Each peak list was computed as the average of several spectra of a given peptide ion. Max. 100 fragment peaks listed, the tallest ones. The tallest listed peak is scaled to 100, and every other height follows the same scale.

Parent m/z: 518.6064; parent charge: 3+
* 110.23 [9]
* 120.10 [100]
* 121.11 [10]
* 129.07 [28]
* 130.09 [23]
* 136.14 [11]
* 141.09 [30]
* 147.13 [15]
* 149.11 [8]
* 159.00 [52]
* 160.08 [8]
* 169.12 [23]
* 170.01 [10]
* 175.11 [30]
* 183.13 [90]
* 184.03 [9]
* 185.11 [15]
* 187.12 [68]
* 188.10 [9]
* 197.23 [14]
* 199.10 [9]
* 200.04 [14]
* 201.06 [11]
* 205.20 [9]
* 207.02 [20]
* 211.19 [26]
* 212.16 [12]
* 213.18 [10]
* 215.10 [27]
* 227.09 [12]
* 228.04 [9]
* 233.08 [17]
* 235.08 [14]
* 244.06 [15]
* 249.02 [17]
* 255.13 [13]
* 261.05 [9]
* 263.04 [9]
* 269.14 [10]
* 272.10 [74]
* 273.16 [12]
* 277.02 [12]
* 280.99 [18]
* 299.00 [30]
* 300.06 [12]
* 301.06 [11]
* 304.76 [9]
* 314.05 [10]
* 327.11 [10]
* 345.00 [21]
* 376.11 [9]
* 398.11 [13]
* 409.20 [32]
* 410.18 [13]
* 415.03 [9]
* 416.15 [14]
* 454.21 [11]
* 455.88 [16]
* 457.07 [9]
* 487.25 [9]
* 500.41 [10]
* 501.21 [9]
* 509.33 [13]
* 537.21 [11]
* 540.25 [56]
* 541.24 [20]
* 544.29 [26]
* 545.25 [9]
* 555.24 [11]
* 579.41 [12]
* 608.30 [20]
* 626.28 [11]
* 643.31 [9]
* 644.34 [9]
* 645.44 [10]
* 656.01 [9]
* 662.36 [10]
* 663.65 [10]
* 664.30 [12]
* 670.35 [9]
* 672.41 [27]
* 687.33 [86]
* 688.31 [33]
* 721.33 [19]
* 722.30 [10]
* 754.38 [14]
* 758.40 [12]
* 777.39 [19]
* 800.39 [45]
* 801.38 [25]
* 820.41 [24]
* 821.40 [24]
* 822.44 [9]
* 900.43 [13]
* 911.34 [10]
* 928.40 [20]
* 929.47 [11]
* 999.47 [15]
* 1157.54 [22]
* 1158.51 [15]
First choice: PLWGTAQLFMHPR (99%)
Formula: C73H108N20O16S | Theoretical neutral mass: 1552.7973 Da | Cleavages seen: 11 of 12
Labelled peaks:
y1 +R	175.11
y2 +P	272.10
y3 +H	409.20
y4 +M	540.25
y5 +F	687.33
y6 +L	800.39
y7 +Q	928.40
y8 +A	999.47
y8++	500.41
y10 +GT	1157.54
y10++	579.41
y11++ +W	672.41
b2 +PL	211.19
b4 +WG	454.21
b5 +T	555.24
b6 +A	626.28
b7 +Q	754.38
y2-NH3	255.13
b5-H2O	537.21
b6-H2O	608.30
a2	183.13
F immonium	120.10
W immonium	159.00
y4 iso1	541.24
y5 iso1	688.31
y6 iso1	801.38
y7 iso1	929.47
y10 iso1	1158.51

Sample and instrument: The sample is from Zea mays. Fragmentation by HCD. Fragment m/z values are accurate only to about 0.5.